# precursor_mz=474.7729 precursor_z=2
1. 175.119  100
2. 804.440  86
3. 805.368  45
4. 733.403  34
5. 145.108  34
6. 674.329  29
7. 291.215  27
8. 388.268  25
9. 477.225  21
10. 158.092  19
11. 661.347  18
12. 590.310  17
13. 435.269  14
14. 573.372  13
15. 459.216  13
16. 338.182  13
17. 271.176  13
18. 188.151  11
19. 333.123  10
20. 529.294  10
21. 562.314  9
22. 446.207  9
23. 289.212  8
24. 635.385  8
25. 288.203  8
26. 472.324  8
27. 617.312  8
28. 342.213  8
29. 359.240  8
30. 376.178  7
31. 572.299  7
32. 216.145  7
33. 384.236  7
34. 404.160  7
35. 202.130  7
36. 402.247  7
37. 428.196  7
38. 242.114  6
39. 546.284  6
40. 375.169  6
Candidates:
  [iTRAQ4plex]-AC[Carbamidomethyl]TIAIR - 0.99
Mods: an iTRAQ 4-plex tag on the N-terminus and carbamidomethylation on C2
Elemental formula: C37[13C]3H73N12[15N]O11S
Calculated mass: 947.5344 Da
Share of listed intensity explained: 53%
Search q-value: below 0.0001
Precursor neutral mass: 947.531 Da
Fragment annotation: 145.11 is whole tag | 158.09 is y1-NH3+ | 175.12 is y1+ | 188.15 is a1+ | 216.15 is b1+ | 271.18 is y2-NH3+ | 288.20 is y2+ | 342.21 is y3-NH3+ | 359.24 is y3+ | 375.17 is int C[Carbamidomethyl]TI | 376.18 is b2+ | 446.21 is int C[Carbamidomethyl]TIA | 459.22 is b3-H2O+ | 472.32 is y4+ | 477.23 is b3+ | 562.31 is a4+ | 572.30 is b4-H2O+ | 573.37 is y5+ | 590.31 is b4+ | 661.35 is b5+ | 733.40 is y6+

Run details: Sample from Mus musculus. Experimental condition: material: sperm; itraq mix: Cmtm4 knockout and wild type. The digestion used trypsin. The measurements were made on Q Exactive.